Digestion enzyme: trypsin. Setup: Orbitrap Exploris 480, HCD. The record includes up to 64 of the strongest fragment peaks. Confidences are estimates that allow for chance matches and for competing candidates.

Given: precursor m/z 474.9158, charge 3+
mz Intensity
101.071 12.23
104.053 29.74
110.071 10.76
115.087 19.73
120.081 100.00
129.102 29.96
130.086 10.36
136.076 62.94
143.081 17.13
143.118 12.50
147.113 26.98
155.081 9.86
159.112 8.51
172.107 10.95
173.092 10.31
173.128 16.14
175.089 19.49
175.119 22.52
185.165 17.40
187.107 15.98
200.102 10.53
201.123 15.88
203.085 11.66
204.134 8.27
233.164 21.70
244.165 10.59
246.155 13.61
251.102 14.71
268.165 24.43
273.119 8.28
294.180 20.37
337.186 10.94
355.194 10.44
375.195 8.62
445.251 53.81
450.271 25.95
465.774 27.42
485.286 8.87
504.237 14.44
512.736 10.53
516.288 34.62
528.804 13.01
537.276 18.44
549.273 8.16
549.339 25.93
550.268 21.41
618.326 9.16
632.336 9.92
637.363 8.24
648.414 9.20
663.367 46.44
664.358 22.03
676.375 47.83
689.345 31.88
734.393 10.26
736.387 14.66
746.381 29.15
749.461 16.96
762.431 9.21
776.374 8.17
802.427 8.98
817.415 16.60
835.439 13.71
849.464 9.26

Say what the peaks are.
120.081 imm. F
445.251 y5
516.288 y6
689.345 b8
175.119 y1
115.087 a2
143.081 b2
835.439 y9
246.155 y2
200.102 int. AGA
734.393 y8

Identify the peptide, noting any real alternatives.
AASTGTVTAFAGAAAR 99%

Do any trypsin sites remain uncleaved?
Zero missed sites.

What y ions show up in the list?
y1, y2, y5, y6, y8 and y9.